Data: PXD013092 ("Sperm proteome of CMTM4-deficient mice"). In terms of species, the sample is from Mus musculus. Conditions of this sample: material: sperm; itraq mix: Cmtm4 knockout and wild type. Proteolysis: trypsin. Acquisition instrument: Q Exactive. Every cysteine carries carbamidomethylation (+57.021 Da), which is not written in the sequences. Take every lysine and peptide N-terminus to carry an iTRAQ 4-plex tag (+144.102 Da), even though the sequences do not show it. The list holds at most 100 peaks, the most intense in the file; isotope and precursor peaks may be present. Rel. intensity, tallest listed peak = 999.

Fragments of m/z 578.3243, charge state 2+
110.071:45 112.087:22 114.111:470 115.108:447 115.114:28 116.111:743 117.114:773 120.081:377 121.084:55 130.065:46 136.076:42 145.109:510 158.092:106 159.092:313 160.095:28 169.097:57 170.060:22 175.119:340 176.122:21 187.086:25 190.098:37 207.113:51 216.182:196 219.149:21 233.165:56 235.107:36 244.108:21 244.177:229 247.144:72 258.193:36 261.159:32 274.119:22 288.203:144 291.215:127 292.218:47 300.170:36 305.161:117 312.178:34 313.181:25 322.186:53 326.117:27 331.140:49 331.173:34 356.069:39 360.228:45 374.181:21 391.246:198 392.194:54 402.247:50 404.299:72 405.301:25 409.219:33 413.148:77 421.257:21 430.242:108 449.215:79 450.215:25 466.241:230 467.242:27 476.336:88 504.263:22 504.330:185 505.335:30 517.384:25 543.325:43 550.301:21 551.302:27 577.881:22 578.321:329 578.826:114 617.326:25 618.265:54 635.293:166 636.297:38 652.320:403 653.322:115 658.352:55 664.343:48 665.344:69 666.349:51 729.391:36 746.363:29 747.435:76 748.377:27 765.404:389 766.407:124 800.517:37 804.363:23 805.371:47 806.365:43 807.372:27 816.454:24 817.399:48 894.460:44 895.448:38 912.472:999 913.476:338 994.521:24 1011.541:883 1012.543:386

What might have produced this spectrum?
#1 VFLWGSFR | very high, 99%

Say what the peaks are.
[(112.087, "Imm-R-NH3"), (114.111, "tag reporter"), (115.108, "tag reporter"), (115.114, "tag reporter"), (116.111, "tag reporter"), (117.114, "tag reporter"), (120.081, "Imm-F"), (121.084, "Imm-F iso1"), (145.109, "cleaved tag"), (158.092, "y1-NH3"), (159.092, "Imm-W"), (160.095, "Imm-W iso1"), (175.119, "y1"), (176.122, "y1 iso1"), (207.113, "int(SF-CO)"), (216.182, "a1"), (233.165, "int(FL-CO)"), (235.107, "int(SF)"), (244.108, "int(WG)"), (244.177, "b1"), (261.159, "int(FL)"), (300.170, "int(LW)"), (305.161, "y2-NH3"), (322.186, "y2"), (331.140, "int(WGS)"), (391.246, "b2"), (392.194, "y3-NH3"), (409.219, "y3"), (449.215, "y4-NH3"), (450.215, "y4-NH3 iso1"), (466.241, "y4"), (467.242, "y4 iso1"), (476.336, "a3"), (504.263, "int(FLWG)"), (504.330, "b3"), (505.335, "b3 iso1"), (578.321, "parent^2+"), (578.826, "parent^2+ iso1"), (635.293, "y5-NH3"), (636.297, "y5-NH3 iso1"), (652.320, "y5"), (653.322, "y5 iso1"), (747.435, "b5"), (748.377, "y6-NH3"), (765.404, "y6"), (766.407, "y6 iso1"), (816.454, "b6-H2O"), (894.460, "y7-H2O"), (895.448, "y7-NH3"), (912.472, "y7"), (913.476, "y7 iso1")]

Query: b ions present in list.
b1, b2, b3 and b5.

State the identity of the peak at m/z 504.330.
Assignment for m/z 504.330: b3, i.e. the first 3 residues (VFL), charge 1+.